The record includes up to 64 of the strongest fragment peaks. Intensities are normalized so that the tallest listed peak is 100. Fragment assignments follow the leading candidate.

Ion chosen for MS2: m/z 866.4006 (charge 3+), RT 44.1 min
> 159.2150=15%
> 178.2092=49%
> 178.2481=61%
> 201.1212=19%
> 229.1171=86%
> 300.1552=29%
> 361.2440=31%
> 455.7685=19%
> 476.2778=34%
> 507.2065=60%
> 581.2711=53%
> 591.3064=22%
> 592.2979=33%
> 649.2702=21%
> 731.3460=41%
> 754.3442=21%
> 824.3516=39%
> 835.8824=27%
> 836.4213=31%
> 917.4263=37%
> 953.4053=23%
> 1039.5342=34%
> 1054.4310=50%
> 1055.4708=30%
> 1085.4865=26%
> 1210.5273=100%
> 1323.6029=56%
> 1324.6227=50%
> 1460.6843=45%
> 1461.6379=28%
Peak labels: 201.1212 a2+, 229.1171 b2+, 300.1552 b3+, 581.2711 y5+, 649.2702 b6+, 824.3516 y8+, 917.4263 y17++, 953.4053 y9+, 1054.4310 y10+, 1210.5273 y12+, 1323.6029 y13+, 1460.6843 y14+
Proposed sequence: LDAEGYDYPIHLGVTEAGDGEYGR
Match probability: 90%
Mods: none | Formula: C114H165N29O41 | Calculated monoisotopic mass: 2596.1718 Da | Precursor mass error: +3.2 ppm | Share of listed intensity explained: 48% | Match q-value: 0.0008 | Order taken from the database: L1-D2, E4-Y6, Y8-I10, G13-V14, A17-D19, G20-R24

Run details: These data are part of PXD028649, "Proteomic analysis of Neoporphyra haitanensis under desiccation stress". Sampled organism(s): Pyropia haitanensis. Freeze-dried thalli lysed in SDT buffer, acetone-precipitated, trypsin-digested, desalted; peptides fractionated and analysed by nano-LC (Easy-nLC 1200, PepMap C18) MS/MS on an Orbitrap Fusion Lumos; label-free quantification. Experimental condition: material: thalli; treatment: hydrated (control). The enzyme used for digestion was trypsin. The mass spectrometer used was Orbitrap Fusion Lumos, with HCD as the fragmentation method.